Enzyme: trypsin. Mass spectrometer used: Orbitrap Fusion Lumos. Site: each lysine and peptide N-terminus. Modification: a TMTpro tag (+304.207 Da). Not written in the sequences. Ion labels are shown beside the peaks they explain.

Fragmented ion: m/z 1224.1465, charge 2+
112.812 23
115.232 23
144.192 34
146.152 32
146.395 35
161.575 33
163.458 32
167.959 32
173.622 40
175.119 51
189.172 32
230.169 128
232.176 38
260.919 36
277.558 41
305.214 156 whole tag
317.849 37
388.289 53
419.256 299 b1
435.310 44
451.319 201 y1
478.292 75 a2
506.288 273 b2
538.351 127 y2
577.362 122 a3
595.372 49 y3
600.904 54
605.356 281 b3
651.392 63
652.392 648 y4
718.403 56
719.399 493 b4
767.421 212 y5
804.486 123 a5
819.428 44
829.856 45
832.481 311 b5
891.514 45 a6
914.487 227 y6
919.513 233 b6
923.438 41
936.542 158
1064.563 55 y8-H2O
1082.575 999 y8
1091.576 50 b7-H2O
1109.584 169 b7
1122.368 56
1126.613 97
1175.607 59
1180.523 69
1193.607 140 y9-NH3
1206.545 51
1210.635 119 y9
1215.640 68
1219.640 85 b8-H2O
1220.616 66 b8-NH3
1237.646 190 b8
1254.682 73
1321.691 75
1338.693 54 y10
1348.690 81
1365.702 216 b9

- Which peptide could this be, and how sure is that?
  NSVNLSW[Trp->Kynurenin]QQPAFDGGSK, 90%

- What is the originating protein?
  Titin (Ttn, A2ASS6), residues 28571 to 28587.